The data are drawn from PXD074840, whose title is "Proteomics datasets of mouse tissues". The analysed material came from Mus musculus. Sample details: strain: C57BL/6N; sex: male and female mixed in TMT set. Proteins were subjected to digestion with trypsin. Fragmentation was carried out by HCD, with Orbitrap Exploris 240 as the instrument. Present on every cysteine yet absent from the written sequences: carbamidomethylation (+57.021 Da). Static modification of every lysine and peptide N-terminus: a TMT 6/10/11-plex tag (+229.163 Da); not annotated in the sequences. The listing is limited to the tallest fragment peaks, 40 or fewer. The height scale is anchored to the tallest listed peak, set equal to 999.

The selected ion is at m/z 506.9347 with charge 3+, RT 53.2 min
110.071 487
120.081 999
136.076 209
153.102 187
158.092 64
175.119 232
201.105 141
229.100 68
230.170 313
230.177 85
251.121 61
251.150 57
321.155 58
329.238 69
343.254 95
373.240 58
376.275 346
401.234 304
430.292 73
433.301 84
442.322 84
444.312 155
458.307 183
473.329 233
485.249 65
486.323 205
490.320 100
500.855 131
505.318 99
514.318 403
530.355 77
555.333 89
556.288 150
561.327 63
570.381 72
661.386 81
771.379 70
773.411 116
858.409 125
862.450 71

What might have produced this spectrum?
GNLFSSQAFYR (confidence 99%)

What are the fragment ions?
F immonium (120.081), Y immonium (136.076), y1-NH3 (158.092), y1 (175.119), whole tag (230.170), y2-NH3 (321.155), a2 (373.240), b2 (401.234), y3 (485.249), a3 (486.323), b3 (514.318), y4 (556.288), b4 (661.386), y6 (771.379), y7 (858.409)

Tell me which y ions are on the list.
y1, y3, y4, y6 and y7.

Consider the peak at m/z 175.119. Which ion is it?
m/z 175.119 = y1; the last residue (R), charge 1+.

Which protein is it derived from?
Bile acid-CoA:amino acid N-acyltransferase (Baat, Q91X34), residues 41 to 51.

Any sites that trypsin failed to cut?
The peptide contains none.